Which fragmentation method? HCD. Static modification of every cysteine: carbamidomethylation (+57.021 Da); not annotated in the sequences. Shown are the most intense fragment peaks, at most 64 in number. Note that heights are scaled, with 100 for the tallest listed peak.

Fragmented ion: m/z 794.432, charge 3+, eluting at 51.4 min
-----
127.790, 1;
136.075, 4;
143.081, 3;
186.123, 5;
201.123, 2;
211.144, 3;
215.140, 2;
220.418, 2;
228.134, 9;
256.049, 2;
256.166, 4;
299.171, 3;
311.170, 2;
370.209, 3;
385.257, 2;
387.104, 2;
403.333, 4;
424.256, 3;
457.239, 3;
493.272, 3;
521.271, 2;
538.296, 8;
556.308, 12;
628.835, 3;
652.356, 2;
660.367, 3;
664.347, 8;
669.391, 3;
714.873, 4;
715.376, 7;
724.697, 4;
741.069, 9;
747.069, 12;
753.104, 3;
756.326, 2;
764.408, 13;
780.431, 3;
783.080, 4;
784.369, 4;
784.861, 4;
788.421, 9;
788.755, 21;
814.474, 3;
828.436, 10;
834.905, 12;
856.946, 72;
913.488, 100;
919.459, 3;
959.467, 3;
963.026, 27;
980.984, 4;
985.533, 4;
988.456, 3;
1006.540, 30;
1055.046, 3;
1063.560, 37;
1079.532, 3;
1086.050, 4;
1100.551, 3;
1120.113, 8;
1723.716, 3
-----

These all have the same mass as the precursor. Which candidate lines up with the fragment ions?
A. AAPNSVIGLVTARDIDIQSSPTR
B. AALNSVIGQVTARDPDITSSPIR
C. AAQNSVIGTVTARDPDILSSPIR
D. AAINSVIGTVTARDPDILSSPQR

(B)
b and y ion matches: 3 for A, 22 for B, 3 for C and 13 for D.

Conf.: secure, 99%
Ions assigned:
mz,ion
143.081,b2
201.123,int(VT)
211.144,int(PI)
215.140,int(IT)
228.134,y4-NH3++
256.166,b3
299.171,int(ALN)
370.209,b4
385.257,y3
457.239,b5
493.272,y9++
538.296,b6-H2O
556.308,b6
628.835,y11++
652.356,b7-NH3
660.367,y6
664.347,y12++
669.391,b7
714.873,y13++
747.069,y21+++
764.408,y14++
788.421,precursor-H2O+++
788.755,precursor-NH3+++
828.436,y15++
856.946,y16++
913.488,y17++
963.026,y18++
985.533,y9
1006.540,y19++
1055.046,y20-NH3++
1063.560,y20++
1100.551,y10
1120.113,y21++